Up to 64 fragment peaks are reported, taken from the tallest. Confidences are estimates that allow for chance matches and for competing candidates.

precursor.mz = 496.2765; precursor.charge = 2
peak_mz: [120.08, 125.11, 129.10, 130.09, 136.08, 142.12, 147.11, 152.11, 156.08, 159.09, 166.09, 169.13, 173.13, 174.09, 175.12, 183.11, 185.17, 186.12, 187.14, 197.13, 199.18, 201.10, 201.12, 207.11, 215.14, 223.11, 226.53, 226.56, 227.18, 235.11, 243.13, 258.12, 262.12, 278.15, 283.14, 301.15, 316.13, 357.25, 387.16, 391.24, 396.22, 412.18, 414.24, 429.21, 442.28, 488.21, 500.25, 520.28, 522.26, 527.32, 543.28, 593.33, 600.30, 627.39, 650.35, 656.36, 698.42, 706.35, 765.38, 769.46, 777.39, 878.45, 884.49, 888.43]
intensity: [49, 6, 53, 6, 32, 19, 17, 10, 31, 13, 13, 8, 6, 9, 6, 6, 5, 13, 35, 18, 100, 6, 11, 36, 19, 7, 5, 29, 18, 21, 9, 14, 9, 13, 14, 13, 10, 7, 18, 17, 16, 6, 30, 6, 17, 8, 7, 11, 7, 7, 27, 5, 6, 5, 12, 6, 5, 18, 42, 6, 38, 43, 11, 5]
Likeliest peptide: LLDGKLEGF
Certainty: 95%
Modified residues: none
Chemical formula: C46H74N10O14
Matched intensity: 27%
Backbone bonds with an ion: 6 of 8
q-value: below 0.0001
Protein match: Flagellin (Ferpe_1849, H9UEF6)
Residues: 135-143
Organism: Fervidobacterium pennivorans
Specificity: one end was not made by the enzyme
Order not fixed by the main ion series: L6-E7
Assigned peaks:
ion	m/z
y1	166.09
y2	223.11
y5	593.33
y6	650.35
y7	765.38
b2	227.18
b5	527.32
a2	199.18
int DGK	301.15
int LDGK	414.24
immonium F	120.08

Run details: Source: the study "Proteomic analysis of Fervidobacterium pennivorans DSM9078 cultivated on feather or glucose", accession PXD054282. Organism: Fervidobacterium pennivorans DSM 9078. Experimental condition: strain: DSM 9078; genome: CP003260. Proteolysis was carried out with trypsin. Spectra were acquired on Orbitrap Exploris 480.